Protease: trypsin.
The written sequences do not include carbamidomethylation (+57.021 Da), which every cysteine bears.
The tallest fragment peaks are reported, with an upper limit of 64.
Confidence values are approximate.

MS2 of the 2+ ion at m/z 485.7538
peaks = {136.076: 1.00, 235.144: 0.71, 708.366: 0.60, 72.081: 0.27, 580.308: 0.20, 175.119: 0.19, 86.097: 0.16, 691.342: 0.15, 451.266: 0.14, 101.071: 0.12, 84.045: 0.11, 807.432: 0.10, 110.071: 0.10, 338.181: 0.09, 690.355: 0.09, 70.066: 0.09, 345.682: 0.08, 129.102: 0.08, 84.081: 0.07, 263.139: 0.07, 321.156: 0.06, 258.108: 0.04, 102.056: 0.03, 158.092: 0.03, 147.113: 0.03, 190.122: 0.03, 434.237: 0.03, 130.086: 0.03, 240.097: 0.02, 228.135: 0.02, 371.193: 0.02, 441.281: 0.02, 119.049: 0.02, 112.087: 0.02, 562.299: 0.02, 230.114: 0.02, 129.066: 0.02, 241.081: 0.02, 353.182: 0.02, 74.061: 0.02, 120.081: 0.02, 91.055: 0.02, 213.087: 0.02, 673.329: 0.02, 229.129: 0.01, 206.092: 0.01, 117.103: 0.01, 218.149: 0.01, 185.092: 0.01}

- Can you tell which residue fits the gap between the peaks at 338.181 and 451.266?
  Observed difference: 113.085. Matching residue: leucine or isoleucine (L/I). Residue mass: 113.084.

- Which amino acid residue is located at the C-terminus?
  Arginine (R).

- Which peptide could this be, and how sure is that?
  YVQELYR
Probability correct: 0.99

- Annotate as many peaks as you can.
  72.081 immonium V
84.045 immonium E-H2O
86.097 immonium L/I
101.071 immonium Q
102.056 immonium E
112.087 immonium R-NH3
136.076 immonium Y
158.092 y1-NH3
175.119 y1
228.135 int VQ
230.114 int QE-CO
235.144 a2
240.097 int QE-H2O
258.108 int QE
263.139 b2
321.156 y2-NH3
338.181 y2
345.682 y5-H2O^2
353.182 int QEL-H2O
371.193 int QEL
434.237 y3-NH3
451.266 y3
562.299 y4-H2O
580.308 y4
690.355 y5-H2O
691.342 y5-NH3
708.366 y5
807.432 y6

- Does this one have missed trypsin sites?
  None present.

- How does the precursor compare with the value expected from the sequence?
  +1.1 ppm, based on a calculated m/z of 485.7533.

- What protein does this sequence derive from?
  Ribosomal protein L15 (A0A0N8ES04, Aedes aegypti), residues 6 to 12; the same sequence is also encoded elsewhere (other genes: 3).

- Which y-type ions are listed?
  y1, y2, y3, y4, y5 and y6.